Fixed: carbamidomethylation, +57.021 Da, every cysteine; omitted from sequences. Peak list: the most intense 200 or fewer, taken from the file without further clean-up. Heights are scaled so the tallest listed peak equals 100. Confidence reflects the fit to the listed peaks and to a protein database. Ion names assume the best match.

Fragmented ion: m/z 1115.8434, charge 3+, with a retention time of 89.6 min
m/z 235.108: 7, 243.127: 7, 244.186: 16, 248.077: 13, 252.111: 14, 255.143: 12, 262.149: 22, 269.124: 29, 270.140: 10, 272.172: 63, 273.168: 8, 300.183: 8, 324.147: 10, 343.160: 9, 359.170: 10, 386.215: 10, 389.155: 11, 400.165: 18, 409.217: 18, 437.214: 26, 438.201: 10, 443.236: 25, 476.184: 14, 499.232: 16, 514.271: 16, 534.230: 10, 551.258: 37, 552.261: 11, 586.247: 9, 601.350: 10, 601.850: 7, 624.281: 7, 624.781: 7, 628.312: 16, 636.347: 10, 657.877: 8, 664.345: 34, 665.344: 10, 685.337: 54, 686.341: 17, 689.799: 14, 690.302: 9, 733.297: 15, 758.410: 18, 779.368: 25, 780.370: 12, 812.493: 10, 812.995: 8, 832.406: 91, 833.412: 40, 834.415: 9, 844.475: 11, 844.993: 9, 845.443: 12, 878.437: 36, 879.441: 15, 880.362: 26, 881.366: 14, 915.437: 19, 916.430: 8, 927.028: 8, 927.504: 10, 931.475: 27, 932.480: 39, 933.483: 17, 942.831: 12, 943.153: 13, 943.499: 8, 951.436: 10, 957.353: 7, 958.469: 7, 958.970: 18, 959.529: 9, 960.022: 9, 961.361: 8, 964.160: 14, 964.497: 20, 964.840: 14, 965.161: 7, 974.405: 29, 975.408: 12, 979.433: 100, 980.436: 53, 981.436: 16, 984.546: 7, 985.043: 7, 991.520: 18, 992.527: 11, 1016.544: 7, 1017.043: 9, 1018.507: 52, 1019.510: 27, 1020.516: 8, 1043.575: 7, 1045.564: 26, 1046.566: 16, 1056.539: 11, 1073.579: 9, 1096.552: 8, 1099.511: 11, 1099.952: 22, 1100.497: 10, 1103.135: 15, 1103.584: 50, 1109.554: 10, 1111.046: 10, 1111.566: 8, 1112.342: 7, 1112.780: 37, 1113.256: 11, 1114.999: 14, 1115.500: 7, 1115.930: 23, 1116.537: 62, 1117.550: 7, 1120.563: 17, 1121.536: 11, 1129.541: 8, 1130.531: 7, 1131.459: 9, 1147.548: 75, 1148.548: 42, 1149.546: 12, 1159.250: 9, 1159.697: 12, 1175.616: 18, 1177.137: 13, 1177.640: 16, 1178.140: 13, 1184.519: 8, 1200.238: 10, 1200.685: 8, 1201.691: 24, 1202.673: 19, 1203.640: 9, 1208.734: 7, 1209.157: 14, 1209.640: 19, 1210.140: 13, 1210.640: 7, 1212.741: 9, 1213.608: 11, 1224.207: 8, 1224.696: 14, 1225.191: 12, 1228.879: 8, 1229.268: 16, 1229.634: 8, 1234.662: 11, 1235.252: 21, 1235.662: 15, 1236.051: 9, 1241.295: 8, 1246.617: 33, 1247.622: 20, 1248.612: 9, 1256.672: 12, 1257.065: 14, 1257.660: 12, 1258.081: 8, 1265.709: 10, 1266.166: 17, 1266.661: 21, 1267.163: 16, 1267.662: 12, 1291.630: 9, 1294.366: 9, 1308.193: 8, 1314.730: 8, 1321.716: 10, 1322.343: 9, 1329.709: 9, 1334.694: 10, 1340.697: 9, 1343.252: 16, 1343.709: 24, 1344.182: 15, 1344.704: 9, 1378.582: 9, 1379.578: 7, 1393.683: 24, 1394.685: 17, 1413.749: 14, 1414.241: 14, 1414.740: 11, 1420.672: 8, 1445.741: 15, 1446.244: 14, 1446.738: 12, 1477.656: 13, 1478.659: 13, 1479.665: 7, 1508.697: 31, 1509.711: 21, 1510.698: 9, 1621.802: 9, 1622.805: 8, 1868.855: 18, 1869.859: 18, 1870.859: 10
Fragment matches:
- y_2, 272.172
- y_3, 386.215
- y_4, 443.236
- y_5, 514.271
- y_6, 628.312
- y_7, 685.337
- y_8, 832.406
- y_9, 931.475
- y_10, 1018.507
- y_11, 1147.548
- y_12, 1246.617
- y_13, 1393.683
- y_15, 1621.802
- y_17, 1868.855
- b_6, 733.297
- b_7, 880.362
- b_8, 979.433
- b_11^2, 624.281
- b_12, 1378.582
- b_12^2, 689.799
- b_13, 1477.656
- y_2-NH3, 255.143
- y_11-H2O, 1129.541
- y_11-NH3, 1130.531
- b_8-CH4SO, 915.437
- a_8, 951.436
- PGN internal, 269.124
- PGNM internal, 400.165
- SCLD internal, 476.184
- PGNMV internal, 499.232
- b_11^2+i, 624.781
- y_7+i, 686.341
- b_12^2+i, 690.302
- y_8+i, 833.412
- y_8+2i, 834.415
- b_7+i, 881.366
- b_8+i, 980.436
- b_8+2i, 981.436
- y_10+i, 1019.510
- y_10+2i, 1020.516
- y_11+i, 1148.548
- y_11+2i, 1149.546
- y_12+i, 1247.622
- b_12+i, 1379.578
- y_13+i, 1394.685
- b_13+i, 1478.659
- b_13+2i, 1479.665
- y_15+i, 1622.805
- y_17+i, 1869.859
- y_17+2i, 1870.859
Candidate: ATEM(ox)HFFVPGNMVSCLDFVESVFGNAGNPR
Probability: 0.99
Runners-up: n/a
Modified residues: oxidation on M4
Molecular formula: C147H217N39O45S3
Theoretical neutral mass: 3344.5053 Da
Precursor mass error: +0.9 ppm
Explained intensity: 37%
Bonds covered: 19 of 29
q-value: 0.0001
Residues the ladder does not order: A1-F6, P9-N11, S14-C15, L16-D17, P29-R30

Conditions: Organism of origin: Entamoeba histolytica HM-1:IMSS. The sample: strain: HM-1:IMSS; material: trophozoites; genotype: empty vector (pEhEx-HA mock); treatment: DSP crosslinking; medium: BIS medium; extract: anti-HA co-immunoprecipitation eluate. The digest was prepared with trypsin. The instrument was Orbitrap Fusion Lumos.